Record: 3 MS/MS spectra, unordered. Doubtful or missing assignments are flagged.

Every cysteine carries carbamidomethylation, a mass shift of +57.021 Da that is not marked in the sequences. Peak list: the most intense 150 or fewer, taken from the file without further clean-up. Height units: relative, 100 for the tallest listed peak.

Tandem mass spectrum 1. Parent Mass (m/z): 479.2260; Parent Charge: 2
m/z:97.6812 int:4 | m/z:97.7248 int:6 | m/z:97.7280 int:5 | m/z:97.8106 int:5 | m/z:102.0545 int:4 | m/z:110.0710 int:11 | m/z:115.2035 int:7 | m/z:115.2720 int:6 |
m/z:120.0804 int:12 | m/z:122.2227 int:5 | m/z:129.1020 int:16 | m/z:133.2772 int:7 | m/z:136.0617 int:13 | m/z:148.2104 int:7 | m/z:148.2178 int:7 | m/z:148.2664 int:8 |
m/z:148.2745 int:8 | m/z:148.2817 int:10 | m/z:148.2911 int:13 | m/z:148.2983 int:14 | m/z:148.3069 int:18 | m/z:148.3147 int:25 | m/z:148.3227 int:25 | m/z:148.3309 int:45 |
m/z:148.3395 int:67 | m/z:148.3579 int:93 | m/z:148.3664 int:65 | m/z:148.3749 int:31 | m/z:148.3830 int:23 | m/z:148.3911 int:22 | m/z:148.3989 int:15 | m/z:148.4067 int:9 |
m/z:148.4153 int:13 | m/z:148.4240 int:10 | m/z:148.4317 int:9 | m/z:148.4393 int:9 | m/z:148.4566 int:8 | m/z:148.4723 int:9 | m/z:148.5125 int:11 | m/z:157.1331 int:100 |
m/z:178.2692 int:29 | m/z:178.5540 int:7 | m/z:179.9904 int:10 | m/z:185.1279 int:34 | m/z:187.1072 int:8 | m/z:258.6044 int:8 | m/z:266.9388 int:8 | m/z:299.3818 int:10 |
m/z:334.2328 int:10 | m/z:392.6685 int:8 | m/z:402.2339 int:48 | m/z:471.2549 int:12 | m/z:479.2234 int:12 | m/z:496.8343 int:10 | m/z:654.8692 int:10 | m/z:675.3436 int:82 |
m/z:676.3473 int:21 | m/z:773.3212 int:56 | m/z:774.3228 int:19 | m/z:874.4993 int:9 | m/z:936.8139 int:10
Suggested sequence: no peptide assigned

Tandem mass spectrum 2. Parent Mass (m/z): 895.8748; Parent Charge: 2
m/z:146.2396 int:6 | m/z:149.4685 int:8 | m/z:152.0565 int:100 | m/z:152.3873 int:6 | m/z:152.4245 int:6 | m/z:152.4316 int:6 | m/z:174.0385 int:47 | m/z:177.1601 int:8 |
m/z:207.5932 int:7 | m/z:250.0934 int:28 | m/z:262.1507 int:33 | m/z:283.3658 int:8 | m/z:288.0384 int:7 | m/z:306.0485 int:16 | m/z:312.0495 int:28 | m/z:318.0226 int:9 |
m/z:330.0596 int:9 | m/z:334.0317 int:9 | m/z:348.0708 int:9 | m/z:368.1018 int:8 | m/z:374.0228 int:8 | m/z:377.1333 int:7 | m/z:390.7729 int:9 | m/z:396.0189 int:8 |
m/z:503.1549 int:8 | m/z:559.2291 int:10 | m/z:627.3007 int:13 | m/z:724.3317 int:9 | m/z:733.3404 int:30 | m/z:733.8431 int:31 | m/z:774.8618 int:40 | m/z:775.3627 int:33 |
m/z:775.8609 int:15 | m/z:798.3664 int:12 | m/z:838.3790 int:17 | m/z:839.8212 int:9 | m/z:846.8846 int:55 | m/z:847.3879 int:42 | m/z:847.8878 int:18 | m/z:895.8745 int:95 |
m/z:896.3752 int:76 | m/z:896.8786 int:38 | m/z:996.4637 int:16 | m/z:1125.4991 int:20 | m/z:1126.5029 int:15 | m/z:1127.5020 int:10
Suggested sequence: no confident match

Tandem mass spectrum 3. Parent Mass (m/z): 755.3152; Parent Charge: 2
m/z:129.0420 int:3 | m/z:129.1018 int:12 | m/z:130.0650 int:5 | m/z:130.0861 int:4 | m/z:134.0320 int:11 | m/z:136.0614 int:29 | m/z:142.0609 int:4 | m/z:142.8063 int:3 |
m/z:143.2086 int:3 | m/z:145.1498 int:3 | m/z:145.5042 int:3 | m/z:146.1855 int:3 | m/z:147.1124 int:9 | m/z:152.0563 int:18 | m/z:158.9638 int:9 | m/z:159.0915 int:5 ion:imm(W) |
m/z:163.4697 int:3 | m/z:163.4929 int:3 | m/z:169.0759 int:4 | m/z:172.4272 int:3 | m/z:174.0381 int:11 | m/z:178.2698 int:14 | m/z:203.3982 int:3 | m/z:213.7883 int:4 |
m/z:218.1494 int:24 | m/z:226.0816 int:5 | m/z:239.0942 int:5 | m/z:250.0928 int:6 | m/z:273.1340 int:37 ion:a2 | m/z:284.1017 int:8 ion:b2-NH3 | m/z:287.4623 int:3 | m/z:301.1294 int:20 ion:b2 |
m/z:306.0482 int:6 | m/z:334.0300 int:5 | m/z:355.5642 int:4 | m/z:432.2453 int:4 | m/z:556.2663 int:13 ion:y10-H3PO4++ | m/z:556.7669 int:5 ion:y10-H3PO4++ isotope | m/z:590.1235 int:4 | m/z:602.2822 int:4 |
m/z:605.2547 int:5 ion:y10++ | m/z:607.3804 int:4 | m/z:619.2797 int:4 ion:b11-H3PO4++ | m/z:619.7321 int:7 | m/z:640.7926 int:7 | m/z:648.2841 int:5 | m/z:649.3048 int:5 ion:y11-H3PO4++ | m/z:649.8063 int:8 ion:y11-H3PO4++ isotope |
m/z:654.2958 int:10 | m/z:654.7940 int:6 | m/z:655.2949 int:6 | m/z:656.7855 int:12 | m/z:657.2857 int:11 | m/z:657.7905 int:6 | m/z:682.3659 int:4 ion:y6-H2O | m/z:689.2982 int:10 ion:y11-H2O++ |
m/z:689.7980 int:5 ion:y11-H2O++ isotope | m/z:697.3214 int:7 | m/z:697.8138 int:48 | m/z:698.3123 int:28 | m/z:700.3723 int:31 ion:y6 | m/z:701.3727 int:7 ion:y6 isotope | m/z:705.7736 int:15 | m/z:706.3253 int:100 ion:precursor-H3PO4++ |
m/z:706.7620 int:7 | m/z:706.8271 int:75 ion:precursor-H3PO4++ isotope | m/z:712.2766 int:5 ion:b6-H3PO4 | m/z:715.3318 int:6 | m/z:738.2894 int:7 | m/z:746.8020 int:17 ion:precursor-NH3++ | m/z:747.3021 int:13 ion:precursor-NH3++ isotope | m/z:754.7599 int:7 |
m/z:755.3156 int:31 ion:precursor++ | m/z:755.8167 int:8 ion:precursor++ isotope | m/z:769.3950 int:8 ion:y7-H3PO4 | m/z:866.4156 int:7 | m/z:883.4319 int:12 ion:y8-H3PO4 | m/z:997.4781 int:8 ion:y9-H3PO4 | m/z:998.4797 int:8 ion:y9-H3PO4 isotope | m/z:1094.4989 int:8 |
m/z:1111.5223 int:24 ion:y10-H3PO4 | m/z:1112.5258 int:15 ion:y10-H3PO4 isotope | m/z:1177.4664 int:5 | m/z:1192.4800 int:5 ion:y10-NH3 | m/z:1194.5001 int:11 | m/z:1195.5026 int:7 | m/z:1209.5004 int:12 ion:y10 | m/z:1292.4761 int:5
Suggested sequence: NWNNNS[+79.9663]PKNDAR, probability 99%
Molecular formula: C58H89N22O24P | Matched intensity: 52% | Order not shown by the fragments: N1-W2, N3-S6, P7-R12

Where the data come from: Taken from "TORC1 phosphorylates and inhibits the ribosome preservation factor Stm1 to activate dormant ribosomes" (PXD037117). Species in the dataset: Saccharomyces cerevisiae and Homo sapiens. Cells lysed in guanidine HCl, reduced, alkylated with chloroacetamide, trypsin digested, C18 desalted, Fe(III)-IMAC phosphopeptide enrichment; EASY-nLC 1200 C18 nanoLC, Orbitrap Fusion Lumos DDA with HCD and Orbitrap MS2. Analysis was carried out on Orbitrap Fusion Lumos.